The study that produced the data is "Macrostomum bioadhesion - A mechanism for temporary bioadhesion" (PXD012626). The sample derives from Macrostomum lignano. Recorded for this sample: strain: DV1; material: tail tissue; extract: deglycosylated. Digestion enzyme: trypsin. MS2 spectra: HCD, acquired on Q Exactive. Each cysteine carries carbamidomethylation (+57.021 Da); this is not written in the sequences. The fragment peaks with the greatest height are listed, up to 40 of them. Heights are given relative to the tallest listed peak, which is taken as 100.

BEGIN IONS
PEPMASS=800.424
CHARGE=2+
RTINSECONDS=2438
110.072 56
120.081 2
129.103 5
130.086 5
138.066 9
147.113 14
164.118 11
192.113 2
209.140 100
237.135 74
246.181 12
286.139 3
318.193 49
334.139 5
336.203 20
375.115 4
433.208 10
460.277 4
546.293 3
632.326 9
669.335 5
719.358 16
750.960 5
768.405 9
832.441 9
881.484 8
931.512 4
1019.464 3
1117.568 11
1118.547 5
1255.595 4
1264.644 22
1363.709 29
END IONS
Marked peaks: y1 +K (147.11), y2 +V (246.18), y4 +DV (460.28), y6 +GD (632.33), y7 +S (719.36), y8 +I (832.44), y9 +V (931.51), y11 +GE (1117.57), y12 +F (1264.64), y13 +V (1363.71), b2 +HV (237.14), b3 +V (336.20), b6 +FGE (669.34), b7 +V (768.41), b8 +I (881.48), b12 (1255.60), y1-H2O (129.10), y1-NH3 (130.09), b3-H2O (318.19), a2 (209.14), internal-GEV (286.14), internal-FGE (334.14), internal-SGDD (375.12), internal-VFGE (433.21), immonium H (110.07), immonium F (120.08)
Rank 1: HVVFGEVISGDDVVK
Estimated probability: 99%
PTMs: none | Formula: C72H114N18O23 | Calculated monoisotopic mass: 1598.8304 Da | Intensity explained: 93% | Precursor neutral mass: 1598.833 Da